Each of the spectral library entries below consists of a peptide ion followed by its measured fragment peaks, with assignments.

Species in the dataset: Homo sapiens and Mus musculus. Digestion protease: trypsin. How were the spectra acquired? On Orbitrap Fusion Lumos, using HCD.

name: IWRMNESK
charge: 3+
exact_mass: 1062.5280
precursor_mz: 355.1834
mz: [141.1024, 147.1130, 159.0919, 170.0603, 198.1240, 199.1080, 216.1346, 217.1186, 234.1452, 246.0911, 272.1763, 285.0103, 286.1265, 309.1352, 326.1618, 336.6505, 343.1884, 345.1774, 350.6479, 359.1612, 371.1613, 382.6902, 385.1621, 402.1925, 457.2019, 458.2118, 458.7055, 466.7248, 467.2187, 474.2284, 475.7301, 491.2556, 503.2404, 514.2090, 531.2352, 538.2578, 554.2183, 560.2768, 570.9167, 571.2485, 588.2718, 605.2983, 608.2714, 618.2666, 636.2779, 655.2667, 672.2935, 683.2615, 689.3192, 700.2888, 717.3143, 735.3270, 747.3466, 758.3404, 759.3297, 764.3723, 769.3104, 774.3367, 776.3510, 786.3355, 787.3291, 804.3462, 821.3729, 822.3583]
intensity: [12, 32, 27, 8, 5, 7, 16, 4, 61, 3, 5, 7, 3, 5, 22, 4, 15, 6, 8, 4, 3, 17, 3, 5, 4, 4, 5, 12, 14, 7, 100, 5, 9, 3, 13, 11, 3, 7, 14, 16, 37, 3, 9, 6, 4, 3, 4, 4, 72, 6, 94, 3, 6, 4, 4, 5, 3, 4, 30, 14, 7, 31, 10, 20]
assignment: [null, "y1", "imm W", null, null, null, "y2-H2O", "y2-NH3", "y2", null, "a2", null, null, null, null, null, null, "y3-H2O", null, null, null, "y6 2+", null, "internal-RMN", null, null, null, "y7-H2O 2+", "y7-NH3 2+", "internal-WRM", "y7 2+", null, null, null, "internal-RMNE", null, null, null, null, null, "internal-WRMN", null, "y5", null, null, null, null, null, null, null, null, null, "y6-NH3", null, null, "y6", null, null, null, null, null, null, null, null]
Certainty: 99%

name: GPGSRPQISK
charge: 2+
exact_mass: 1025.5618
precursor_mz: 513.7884
mz: [147.1126, 149.1204, 155.0812, 160.2644, 167.5192, 168.9882, 178.0447, 178.0530, 178.2784, 180.4431, 216.1342, 223.0593, 234.1447, 240.0707, 258.7612, 275.1247, 275.7657, 297.8869, 303.0702, 330.0574, 347.2277, 397.2211, 405.5337, 405.8691, 411.5463, 440.7351, 455.2358, 458.7440, 466.0606, 476.7661, 485.2791, 487.2195, 495.0397, 504.7830, 505.2750, 510.2500, 517.7267, 566.7545, 572.3423, 607.0363, 609.7701, 678.7767, 680.3472, 759.9252, 765.4367, 793.4310, 815.4756, 827.3211, 862.4512, 872.4935, 880.4626, 898.4729]
intensity: [24, 4, 9, 5, 4, 4, 6, 100, 61, 4, 18, 4, 40, 5, 4, 5, 5, 5, 6, 9, 4, 5, 8, 14, 5, 8, 7, 5, 6, 7, 10, 8, 6, 6, 22, 5, 6, 5, 6, 5, 9, 5, 29, 5, 31, 45, 9, 6, 7, 25, 35, 8]
assignment: ["y1", null, "b2", null, null, null, null, null, null, null, "y2-H2O", null, "y2", null, null, null, null, null, null, null, "y3", "b8 2+", null, null, null, "b9 2+", "b5", null, null, "y9-NH3 2+", "y9 2+", null, null, "precursor-H2O 2+", "precursor-NH3 2+", null, null, null, "y5", null, null, null, "b7", null, "a8", "b8", "y7", null, "b9-H2O", "y8", "b9", null]
Certainty: 99%

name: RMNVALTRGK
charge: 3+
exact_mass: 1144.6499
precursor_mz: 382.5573
mz: [147.1127, 157.1334, 181.1082, 192.0766, 204.1341, 209.1032, 228.6229, 237.1362, 241.1294, 252.1090, 278.1534, 287.6873, 288.1490, 294.1811, 295.1770, 323.1461, 323.2057, 333.1880, 343.2066, 349.1966, 357.1887, 358.5272, 360.2354, 363.1958, 371.2399, 374.1968, 384.7170, 385.1649, 398.7141, 402.1917, 434.2328, 442.2773, 443.2733, 444.2567, 446.2720, 461.2831, 468.7576, 470.2722, 473.2652, 484.2338, 501.2602, 509.2848, 517.3098, 544.3022, 546.3405, 555.2698, 556.3562, 557.3409, 563.3661, 572.2971, 574.3669, 589.3425, 617.3402, 627.3937, 628.3795, 631.3668, 645.4037, 655.3880, 659.3622, 668.3610, 768.4255, 796.4207, 839.4622, 867.4568]
intensity: [16, 3, 5, 5, 3, 10, 7, 9, 3, 4, 3, 7, 12, 3, 3, 6, 3, 7, 5, 3, 3, 5, 4, 7, 3, 10, 5, 4, 19, 100, 4, 3, 3, 6, 14, 50, 8, 3, 42, 3, 74, 5, 6, 11, 3, 3, 6, 10, 3, 27, 96, 4, 4, 3, 4, 4, 44, 3, 5, 3, 3, 7, 5, 4]
assignment: ["y1", null, null, null, "y2", null, null, null, null, null, null, "y5 2+", "b2", null, null, null, "y6 2+", null, "y3-NH3", null, null, null, "y3", null, "internal-LTR", "a3", "b7-H2O 2+", "b3-NH3", null, "b3", null, "internal-ALTR", "y4-H2O", "y4-NH3", null, "y4", null, null, "a4", "b4-NH3", "b4", null, null, "a5", null, "b5-NH3", "y5-H2O", "y5-NH3", null, "b5", "y5", null, null, "y6-H2O", "y6-NH3", null, "y6", null, null, "b6-NH3", "b7-H2O", null, null, null]
Certainty: 99%

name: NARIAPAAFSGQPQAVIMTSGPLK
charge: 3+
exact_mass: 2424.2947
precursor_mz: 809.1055
mz: [145.0608, 147.1129, 162.0874, 186.0875, 198.1239, 226.1189, 235.1080, 240.1347, 273.1199, 297.1563, 309.1563, 342.1891, 347.7039, 357.2505, 368.2301, 383.2227, 396.2249, 414.2719, 420.1885, 455.2730, 456.7571, 491.2683, 500.2732, 501.3043, 509.3095, 519.7794, 526.3106, 528.2917, 548.2836, 563.8184, 602.3519, 612.8377, 618.6759, 618.8425, 619.0097, 621.3508, 659.3162, 676.3748, 694.4006, 733.3926, 737.4426, 740.8878, 741.3906, 765.4376, 846.4764, 884.5107, 912.5060, 945.5449, 971.5425, 999.5386, 1016.5818, 1028.5634, 1056.5599, 1073.5859, 1127.6151, 1144.6400, 1156.6232, 1184.6177, 1223.6823, 1224.6741, 1241.6926, 1409.7451, 1426.7733, 1513.8011]
intensity: [6, 3, 4, 3, 4, 22, 5, 3, 9, 17, 3, 3, 3, 6, 3, 16, 11, 9, 4, 3, 12, 5, 9, 10, 3, 3, 21, 3, 3, 3, 14, 7, 5, 10, 12, 43, 5, 3, 17, 26, 7, 5, 5, 69, 39, 10, 38, 28, 5, 14, 40, 3, 18, 3, 4, 10, 32, 78, 3, 3, 100, 3, 4, 3]
assignment: ["internal-SG", "y1", null, "b2", "internal-QP-CO", "internal-QP", "internal-FS", "internal-APA", "internal-SGQ", "internal-PQA", null, "b3", "b7 2+", "y3", null, "b8 2+", "internal-PQAV", "y4", "internal-FSGQ", "b4", "b9 2+", "b10-H2O 2+", "b10 2+", "y5", "internal-PQAVI", "b11-H2O 2+", "b5", null, null, "y11-H2O 2+", "y6", "y12-NH3 2+", null, null, null, "y12 2+", null, "y13-H2O 2+", "b7", "y7", "a8", "b15 2+", "b15 2+ isotope", "b8", "y8", "a9", "b9", "y9", "a10", "b10", "y10", "a11", "b11", null, "y11-NH3", "y11", "a12", "b12", "y12-H2O", "y12-NH3", "y12", null, "y14", "y15"]
Certainty: 99%